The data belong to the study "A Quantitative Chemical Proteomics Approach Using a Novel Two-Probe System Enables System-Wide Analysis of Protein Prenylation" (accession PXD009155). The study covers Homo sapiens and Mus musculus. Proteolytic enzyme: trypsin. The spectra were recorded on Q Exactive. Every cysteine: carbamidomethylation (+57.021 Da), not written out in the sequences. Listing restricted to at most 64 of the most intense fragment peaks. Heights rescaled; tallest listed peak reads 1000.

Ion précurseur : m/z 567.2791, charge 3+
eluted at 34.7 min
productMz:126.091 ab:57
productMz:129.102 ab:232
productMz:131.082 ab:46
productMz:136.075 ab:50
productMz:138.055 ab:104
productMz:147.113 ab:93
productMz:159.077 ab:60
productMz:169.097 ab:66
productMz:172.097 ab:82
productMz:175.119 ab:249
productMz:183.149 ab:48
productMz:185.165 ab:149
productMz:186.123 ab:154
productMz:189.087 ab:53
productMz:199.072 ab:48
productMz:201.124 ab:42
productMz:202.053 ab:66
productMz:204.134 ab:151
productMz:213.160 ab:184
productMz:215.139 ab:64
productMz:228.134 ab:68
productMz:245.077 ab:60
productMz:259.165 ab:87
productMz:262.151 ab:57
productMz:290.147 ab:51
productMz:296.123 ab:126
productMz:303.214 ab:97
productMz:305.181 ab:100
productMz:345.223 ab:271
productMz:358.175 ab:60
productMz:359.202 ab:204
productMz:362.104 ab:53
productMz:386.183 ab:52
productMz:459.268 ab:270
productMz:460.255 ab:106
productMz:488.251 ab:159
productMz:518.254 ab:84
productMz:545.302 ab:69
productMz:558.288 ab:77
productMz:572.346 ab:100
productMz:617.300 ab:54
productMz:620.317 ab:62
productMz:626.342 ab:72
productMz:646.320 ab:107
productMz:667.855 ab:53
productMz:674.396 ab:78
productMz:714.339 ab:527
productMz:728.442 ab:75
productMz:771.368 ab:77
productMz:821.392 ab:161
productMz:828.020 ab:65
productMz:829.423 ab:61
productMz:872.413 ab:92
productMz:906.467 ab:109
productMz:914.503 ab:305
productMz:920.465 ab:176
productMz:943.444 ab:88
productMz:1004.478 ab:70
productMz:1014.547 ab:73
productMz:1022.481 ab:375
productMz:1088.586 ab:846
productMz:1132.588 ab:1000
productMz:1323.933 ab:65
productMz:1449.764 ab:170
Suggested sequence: GTSTELAPATGPEEPSR 90%
Molecular formula: C70H114N20O29
Theoretical neutral mass: 1698.8061 Da
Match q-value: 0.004
Species: Homo sapiens
Precursor neutral mass: 1698.815 Da
Peak annotations: y1 at 175.119, y2 at 262.151, y3 at 359.202, y4 at 488.251, y5 at 617.300, y6 at 714.339, y7 at 771.368, y7(2+) at 386.183, y8 at 872.413, y9 at 943.444, b2 at 159.077, y10-H2O at 1022.481, a2 at 131.082